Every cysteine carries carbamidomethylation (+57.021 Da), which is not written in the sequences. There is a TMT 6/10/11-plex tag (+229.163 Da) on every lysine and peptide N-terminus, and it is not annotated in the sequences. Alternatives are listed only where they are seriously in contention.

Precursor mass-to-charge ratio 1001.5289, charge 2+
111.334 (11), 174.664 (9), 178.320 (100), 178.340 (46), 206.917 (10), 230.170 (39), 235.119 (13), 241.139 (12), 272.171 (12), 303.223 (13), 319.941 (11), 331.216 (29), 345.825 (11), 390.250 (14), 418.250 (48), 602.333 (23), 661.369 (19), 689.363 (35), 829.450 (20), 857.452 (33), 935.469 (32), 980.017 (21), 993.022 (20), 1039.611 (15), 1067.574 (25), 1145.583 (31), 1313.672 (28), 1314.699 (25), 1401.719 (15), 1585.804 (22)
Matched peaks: 272.171 (y2 +PR), 935.469 (y8), 331.216 (b1 +T), 418.250 (b2 +S), 602.333 (b4 +PS), 689.363 (b5 +S), 857.452 (b7 +PA), 1067.574 (b9 +PL), 303.223 (a1), 390.250 (a2), 661.369 (a5), 993.022 (parent-NH3²⁺), 235.119 (internal PH), 230.170 (tag ion)
Matches:
* TSPSSPAPLPHQEATPR 0.90
PTMs: only the fixed ones | Bond coverage: 7 of 16 | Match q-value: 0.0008 | Measured neutral mass: 2001.043 Da

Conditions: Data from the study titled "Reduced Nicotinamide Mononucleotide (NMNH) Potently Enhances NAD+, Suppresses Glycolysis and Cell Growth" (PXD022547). Species: Homo sapiens. Sample details: material: cultured cells. The proteins underwent trypsin digestion. Setup: Orbitrap Fusion Lumos, HCD.